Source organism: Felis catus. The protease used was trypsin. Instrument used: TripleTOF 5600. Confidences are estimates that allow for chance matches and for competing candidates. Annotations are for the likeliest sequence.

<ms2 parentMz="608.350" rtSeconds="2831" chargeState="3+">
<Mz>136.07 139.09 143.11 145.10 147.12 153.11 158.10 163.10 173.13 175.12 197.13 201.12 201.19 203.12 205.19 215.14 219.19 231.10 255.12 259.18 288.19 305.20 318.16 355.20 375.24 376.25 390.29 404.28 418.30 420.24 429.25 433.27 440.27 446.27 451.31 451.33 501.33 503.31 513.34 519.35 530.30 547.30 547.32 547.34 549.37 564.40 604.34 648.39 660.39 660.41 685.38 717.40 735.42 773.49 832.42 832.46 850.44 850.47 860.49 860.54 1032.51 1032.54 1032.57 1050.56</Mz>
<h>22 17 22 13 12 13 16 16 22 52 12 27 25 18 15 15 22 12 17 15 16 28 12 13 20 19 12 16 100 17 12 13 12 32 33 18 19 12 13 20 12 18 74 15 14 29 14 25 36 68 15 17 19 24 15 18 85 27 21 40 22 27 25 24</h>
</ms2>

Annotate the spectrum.
y1 at 175.12 | internal LS at 201.12 | internal TE at 231.10 | y3 at 375.24 | b1 at 418.30 | y4-NH3 at 429.25 | y4 at 446.27 | b2-H2O at 501.33 | b2 at 519.35 | y5 at 547.32 | b3 at 648.39 | y6 at 660.41 | b4-H2O at 717.40 | b4 at 735.42 | y7 at 773.49 | b5-H2O at 832.42 | b5 at 850.44 | b7-H2O at 1032.54 | b7 at 1050.56

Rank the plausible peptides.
{"[+304.2054]-ITESDLSLLTASIR": "firm, 99%"}

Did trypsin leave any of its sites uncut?
None present.

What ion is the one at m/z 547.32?
The peak at m/z 547.32 belongs to y5, i.e. the last 5 residues (TASIR), charge 1+.